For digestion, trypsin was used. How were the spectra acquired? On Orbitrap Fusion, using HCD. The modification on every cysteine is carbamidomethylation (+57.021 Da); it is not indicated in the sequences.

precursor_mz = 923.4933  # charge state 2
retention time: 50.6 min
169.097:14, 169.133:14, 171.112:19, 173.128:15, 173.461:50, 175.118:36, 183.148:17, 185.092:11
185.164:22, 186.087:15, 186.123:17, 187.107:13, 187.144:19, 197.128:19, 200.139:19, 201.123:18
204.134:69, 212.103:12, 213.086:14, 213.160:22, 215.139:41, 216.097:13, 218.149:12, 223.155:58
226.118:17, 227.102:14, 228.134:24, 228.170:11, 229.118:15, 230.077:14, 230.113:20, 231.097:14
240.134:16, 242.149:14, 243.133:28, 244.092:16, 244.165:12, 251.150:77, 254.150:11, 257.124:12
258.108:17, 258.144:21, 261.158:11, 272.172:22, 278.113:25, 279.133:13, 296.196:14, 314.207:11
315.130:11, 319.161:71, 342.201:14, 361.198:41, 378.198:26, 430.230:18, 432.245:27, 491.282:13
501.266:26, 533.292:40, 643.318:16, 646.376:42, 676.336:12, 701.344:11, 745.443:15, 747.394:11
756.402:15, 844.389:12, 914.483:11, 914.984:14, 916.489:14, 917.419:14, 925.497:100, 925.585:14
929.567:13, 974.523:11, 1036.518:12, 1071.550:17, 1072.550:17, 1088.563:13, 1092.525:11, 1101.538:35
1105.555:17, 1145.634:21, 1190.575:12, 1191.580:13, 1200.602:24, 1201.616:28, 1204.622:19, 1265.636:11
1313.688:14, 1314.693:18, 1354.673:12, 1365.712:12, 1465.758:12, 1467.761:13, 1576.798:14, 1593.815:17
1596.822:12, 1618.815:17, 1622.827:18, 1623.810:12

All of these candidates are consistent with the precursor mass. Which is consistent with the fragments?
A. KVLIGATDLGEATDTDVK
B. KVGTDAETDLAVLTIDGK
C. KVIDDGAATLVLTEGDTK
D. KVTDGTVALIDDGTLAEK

B fits best. Matched b and y ions stand at 2 for A, 16 for B, 2 for C and 3 for D.

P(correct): 99%
Peak annotations: y(2)-H2O = 186.12, y(2)-NH3 = 187.11, y(2) = 204.13, b(2) = 228.17, internal-VGT-H2O = 240.13, internal-VGT = 258.14, internal-VLT-H2O = 296.20, internal-VLT = 314.21, y(3) = 319.16, y(4) = 432.25, b(5) = 501.27, y(5) = 533.29, y(6) = 646.38, b(7) = 701.34, y(7) = 745.44, p-H2O++ = 914.48, p-NH3++ = 914.98, b(9) = 917.42, y(9) = 929.57, b(11) = 1101.54, y(11) = 1145.63, b(12) = 1200.60, b(13) = 1313.69, b(13) isotope = 1314.69, y(16) = 1618.82